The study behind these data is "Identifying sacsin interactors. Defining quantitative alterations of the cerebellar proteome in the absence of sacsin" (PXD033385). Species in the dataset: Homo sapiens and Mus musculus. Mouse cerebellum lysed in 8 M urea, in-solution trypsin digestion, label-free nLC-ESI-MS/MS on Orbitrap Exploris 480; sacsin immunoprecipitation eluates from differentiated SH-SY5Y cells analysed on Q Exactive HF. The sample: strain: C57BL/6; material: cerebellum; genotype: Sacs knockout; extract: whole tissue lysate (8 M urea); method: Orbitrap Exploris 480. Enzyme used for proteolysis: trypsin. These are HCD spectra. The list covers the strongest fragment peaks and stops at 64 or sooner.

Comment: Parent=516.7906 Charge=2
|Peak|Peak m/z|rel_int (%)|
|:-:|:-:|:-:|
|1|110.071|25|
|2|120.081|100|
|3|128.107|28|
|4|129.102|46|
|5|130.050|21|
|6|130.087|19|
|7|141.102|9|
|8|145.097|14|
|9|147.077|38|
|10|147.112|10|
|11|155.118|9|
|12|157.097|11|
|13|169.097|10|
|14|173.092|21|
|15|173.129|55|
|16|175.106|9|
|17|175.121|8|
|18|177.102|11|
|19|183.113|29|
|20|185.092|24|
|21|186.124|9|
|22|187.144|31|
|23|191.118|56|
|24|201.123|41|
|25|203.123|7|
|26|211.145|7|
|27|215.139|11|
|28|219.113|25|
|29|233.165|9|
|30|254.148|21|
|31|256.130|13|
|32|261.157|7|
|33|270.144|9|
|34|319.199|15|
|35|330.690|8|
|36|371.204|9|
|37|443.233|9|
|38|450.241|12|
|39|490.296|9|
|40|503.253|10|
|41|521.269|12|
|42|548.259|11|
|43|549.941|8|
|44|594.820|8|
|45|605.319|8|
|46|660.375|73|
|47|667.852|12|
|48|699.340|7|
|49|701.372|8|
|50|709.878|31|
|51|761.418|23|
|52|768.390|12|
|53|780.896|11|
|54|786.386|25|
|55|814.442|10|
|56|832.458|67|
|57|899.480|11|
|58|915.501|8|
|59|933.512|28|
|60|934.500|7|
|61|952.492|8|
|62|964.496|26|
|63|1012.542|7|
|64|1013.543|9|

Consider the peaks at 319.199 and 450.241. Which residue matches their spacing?
Between the peaks lies a gap of 131.042, matching methionine (M), for which the residue mass is 131.040.

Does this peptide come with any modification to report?
No modification to report.

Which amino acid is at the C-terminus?
The residue is lysine (K).

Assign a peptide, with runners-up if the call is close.
  VTATPLMTAK 99%

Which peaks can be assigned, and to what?
y1-H2O = 129.102, y1-NH3 = 130.087, y1 = 147.112, a2 = 173.129, b2-H2O = 183.113, b2 = 201.123, b3-H2O = 254.148, int ATP = 270.144, y3 = 319.199, y6++ = 330.690, int TPLM = 443.233, y4 = 450.241, y6 = 660.375, y7 = 761.418, y8-H2O = 814.442, y8 = 832.458, y9-H2O = 915.501, y9 = 933.512

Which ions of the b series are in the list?
b2.

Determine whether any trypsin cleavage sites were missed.
No missed cleavages.

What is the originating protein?
Pre-rRNA-processing protein TSR2 homolog (Tsr2, Q8C8T8, Mus musculus), residues 122 to 131.